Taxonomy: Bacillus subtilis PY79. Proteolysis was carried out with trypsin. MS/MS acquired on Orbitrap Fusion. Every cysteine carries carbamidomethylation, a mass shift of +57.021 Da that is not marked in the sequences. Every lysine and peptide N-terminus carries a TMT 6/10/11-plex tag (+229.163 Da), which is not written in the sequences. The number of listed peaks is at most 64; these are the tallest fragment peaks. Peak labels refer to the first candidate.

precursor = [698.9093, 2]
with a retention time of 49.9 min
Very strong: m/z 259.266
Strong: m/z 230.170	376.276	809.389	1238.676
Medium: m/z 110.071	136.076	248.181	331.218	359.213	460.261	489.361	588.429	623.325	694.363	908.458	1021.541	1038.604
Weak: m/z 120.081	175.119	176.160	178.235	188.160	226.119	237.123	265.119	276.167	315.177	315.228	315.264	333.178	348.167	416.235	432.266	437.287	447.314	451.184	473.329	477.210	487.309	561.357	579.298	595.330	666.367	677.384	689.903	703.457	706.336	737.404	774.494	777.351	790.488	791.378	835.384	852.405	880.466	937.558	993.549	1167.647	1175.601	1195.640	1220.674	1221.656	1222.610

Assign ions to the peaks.
376.276 -> y_1 +K | 489.361 -> y_2 +I | 588.429 -> y_3 +V | 703.457 -> y_4 +D | 774.494 -> y_5 +A | 937.558 -> y_6 +Y | 1038.604 -> y_7 +T | 359.213 -> b_1 +E | 460.261 -> b_2 +T | 623.325 -> b_3 +Y | 694.363 -> b_4 +A | 809.389 -> b_5 +D | 908.458 -> b_6 +V | 1021.541 -> b_7 +I | 791.378 -> b_5-H2O | 331.218 -> a_1 | 432.266 -> a_2 | 595.330 -> a_3 | 666.367 -> a_4 | 880.466 -> a_6 | 993.549 -> a_7 | 689.903 -> parent-H2O(2+) | 237.123 -> internal-TY-CO | 265.119 -> internal-TY | 451.184 -> internal-TYAD | 136.076 -> immonium Y | 230.170 -> whole tag

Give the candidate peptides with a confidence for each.
ETYADVIK (0.99)

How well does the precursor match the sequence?
Taking 698.9080 as the calculated m/z, the error equals +1.8 ppm.

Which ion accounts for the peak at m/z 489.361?
The m/z 489.361 peak is y_2, meaning the last 2 residues (IK), charge 1+.

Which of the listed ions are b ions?
b1, b2, b3, b4, b5, b6 and b7.

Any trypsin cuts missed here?
None present.